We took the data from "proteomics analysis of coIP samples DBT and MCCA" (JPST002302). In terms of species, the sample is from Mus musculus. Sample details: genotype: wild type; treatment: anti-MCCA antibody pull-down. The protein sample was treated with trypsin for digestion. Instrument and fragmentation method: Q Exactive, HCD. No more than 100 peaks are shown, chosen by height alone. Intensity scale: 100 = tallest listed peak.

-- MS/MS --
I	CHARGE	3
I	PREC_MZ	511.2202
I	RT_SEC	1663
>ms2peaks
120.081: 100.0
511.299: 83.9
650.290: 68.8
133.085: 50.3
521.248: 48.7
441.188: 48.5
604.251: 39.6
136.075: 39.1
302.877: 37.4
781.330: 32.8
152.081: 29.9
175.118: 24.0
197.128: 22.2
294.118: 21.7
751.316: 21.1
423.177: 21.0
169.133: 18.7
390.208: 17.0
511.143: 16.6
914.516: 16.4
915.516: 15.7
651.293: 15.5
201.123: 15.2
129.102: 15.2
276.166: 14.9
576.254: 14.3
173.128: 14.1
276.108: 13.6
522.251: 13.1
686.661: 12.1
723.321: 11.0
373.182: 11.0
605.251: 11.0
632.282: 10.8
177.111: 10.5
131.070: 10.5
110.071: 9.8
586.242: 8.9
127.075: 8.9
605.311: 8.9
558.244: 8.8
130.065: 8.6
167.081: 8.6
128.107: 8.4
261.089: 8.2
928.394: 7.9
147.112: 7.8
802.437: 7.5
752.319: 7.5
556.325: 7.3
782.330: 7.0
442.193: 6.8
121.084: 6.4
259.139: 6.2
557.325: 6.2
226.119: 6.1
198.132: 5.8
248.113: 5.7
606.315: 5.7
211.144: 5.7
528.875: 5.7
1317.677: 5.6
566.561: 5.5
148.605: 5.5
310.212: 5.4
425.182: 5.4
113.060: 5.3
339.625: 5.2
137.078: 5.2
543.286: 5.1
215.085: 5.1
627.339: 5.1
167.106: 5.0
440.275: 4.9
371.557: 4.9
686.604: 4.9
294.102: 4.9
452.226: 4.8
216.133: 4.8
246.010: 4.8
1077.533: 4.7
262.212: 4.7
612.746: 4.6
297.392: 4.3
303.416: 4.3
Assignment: [Acetyl]-HNFYFMEMNTR [90%]
Mods: acetylation on the N-terminus | Molecular formula: C68H94N18O19S2 | Bond coverage: 9 of 10 | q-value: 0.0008 | Protein match: Methylcrotonoyl-CoA carboxylase subunit alpha, mitochondrial (Mccc1, Q99MR8) | Species: Mus musculus | Observed mass: 1530.639 Da | Residues whose order the peaks leave open: H1-N2
Assigned peaks:
175.118: y1
276.166: y2
390.208: y3
521.248: y4
650.290: y5
781.330: y6
928.394: y7
294.118: b2
441.188: b3
604.251: b4
751.316: b5
259.139: y2-NH3
373.182: y3-NH3
632.282: y5-H2O
276.108: b2-H2O
423.177: b3-H2O
586.242: b4-H2O
152.081: a1
576.254: a4
723.321: a5
261.089: int ME
425.182: int NFY
110.071: immonium H
120.081: immonium F
136.075: immonium Y
121.084: immonium F M+1
137.078: immonium Y M+1
442.193: b3 M+1
522.251: y4 M+1
605.251: b4 M+1
651.293: y5 M+1
752.319: b5 M+1
782.330: y6 M+1